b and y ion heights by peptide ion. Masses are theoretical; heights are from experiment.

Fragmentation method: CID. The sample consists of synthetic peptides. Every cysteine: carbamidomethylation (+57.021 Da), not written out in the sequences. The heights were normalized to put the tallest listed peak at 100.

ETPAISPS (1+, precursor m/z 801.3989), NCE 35
290.135 8 y3
399.187 7 b4
403.219 5 y4
512.271 67 b5
571.309 100 y6
599.304 98 b6
672.356 2 y7
696.356 2 b7

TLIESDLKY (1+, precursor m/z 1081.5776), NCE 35
310.176 4 y2
328.223 5 b3
423.260 17 y3
457.266 17 b4
538.287 9 y4
544.298 5 b5
625.319 35 y5
659.325 86 b6
754.362 100 y6
772.409 65 b7
867.446 17 y7
900.504 24 b8
980.530 1 y8

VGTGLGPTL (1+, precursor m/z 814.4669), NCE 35
233.150 3 y2
330.202 50 y3
387.224 100 y4
428.250 20 b5
485.272 22 b6
500.308 38 y5
557.329 62 y6
582.325 3 b7
658.377 80 y7
683.372 42 b8
715.398 18 y8

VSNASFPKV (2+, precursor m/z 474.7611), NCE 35
187.108 30 b2
246.181 12 y2
301.151 13 b3
324.689 3 y6++
343.234 76 y3
372.188 43 b4
381.711 20 y7++
416.222 13 b8++
425.227 13 y8++
459.220 9 b5
490.302 36 y4
577.334 93 y5
606.288 19 b6
648.372 38 y6
703.341 5 b7
762.414 100 y7
831.436 13 b8
849.446 39 y8

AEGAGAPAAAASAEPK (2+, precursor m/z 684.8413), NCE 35
244.166 3 y2
258.108 1 b3
329.146 4 b4
373.208 3 y3
386.167 2 b5
444.245 1 y4
457.204 21 b6
531.277 4 y5
602.314 4 y6
625.294 2 b8
649.323 2 y15++
673.352 3 y7
696.331 2 b9
744.389 3 y8
767.368 2 b10
815.426 2 y9
838.405 2 b11
912.479 100 y10
925.437 1 b12
983.516 6 y11
996.474 2 b13
1040.537 13 y12
1125.517 6 b14

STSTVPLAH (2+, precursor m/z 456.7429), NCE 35
156.077 5 y1
189.087 28 b2
276.119 2 b3
340.198 1 y3
362.703 14 y7++
377.167 6 b4
413.227 3 y8++
437.251 100 y4
476.235 36 b5
536.319 17 y5
573.288 5 b6
637.367 16 y6
686.372 6 b7
724.399 77 y7
757.409 2 b8

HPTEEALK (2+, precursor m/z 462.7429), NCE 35
147.113 6 y1
235.119 45 b2
260.197 3 y2
331.234 14 y3
389.690 2 b7++
394.213 100 y7++
589.319 5 y5
594.252 7 b5
665.289 5 b6
690.367 35 y6
778.373 14 b7
787.420 92 y7

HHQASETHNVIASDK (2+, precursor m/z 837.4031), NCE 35
262.140 4 y2
275.125 36 b2
349.172 11 y3
403.184 5 b3
420.209 22 y4
474.221 10 b4
521.726 7 b9++
533.293 28 y5
557.280 5 y10++
561.253 2 b5
571.260 19 b10++
627.802 11 b11++
632.361 6 y6
663.321 16 b12++
690.295 14 b6
700.344 12 y13++
706.837 14 b13++
746.404 17 y7
764.350 92 b14++
768.874 100 y14++
791.343 3 b7
883.463 15 y8
928.402 14 b8
984.511 24 y9
1042.445 8 b9
1113.553 12 y10
1141.513 30 b10
1200.585 26 y11
1254.597 48 b11
1271.623 63 y12
1325.635 28 b12
1399.681 67 y13
1412.667 4 b13
1527.693 2 b14

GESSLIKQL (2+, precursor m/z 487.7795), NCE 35
187.071 19 b2
260.160 30 y2
274.103 8 b3
358.203 2 b7++
361.135 4 b4
388.255 100 y3
394.747 16 y7++
422.232 47 b8++
459.269 5 y8++
474.219 43 b5
501.340 80 y4
587.304 69 b6
614.424 20 y5
701.456 16 y6
715.398 32 b7
788.488 43 y7
843.457 70 b8

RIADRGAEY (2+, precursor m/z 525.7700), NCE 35
182.081 9 y1
270.192 1 b2
298.145 2 y5++
306.682 7 b5++
311.124 4 y2
335.193 4 b6++
341.230 4 b3
370.712 23 b7++
382.161 2 y3
391.177 2 y7++
435.233 100 b8++
439.182 7 y4
447.719 1 y8++
456.257 49 b4
595.283 48 y5
612.358 11 b5
710.310 3 y6
740.416 48 b7
781.348 8 y7
869.459 4 b8
894.432 10 y8

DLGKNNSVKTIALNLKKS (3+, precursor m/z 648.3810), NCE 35
229.118 11 b2
234.145 17 y2
286.140 3 b3
351.729 6 y6++
362.240 8 y3
365.180 3 b7++
387.248 3 y7++
414.235 14 b4
443.790 6 y8++
475.324 14 y4
478.762 8 b9++
494.314 22 y9++
528.278 22 b5
529.285 39 b10++
558.361 25 y10++
585.828 25 b11++
589.367 50 y5
607.895 50 y11++
621.346 81 b12++
677.888 22 b13++
702.451 36 y6
708.433 22 y13++
729.353 22 b7
734.910 31 b14++
765.454 67 y14++
773.488 67 y7
791.452 50 b15++
828.421 50 b8
829.502 47 y15++
855.499 100 b16++
858.012 58 y16++
886.572 25 y8
914.554 11 y17++
919.547 28 b17++
956.516 22 b9
987.620 31 y9
1115.715 8 y10
1170.648 6 b11
1241.685 3 b12
1354.769 3 b13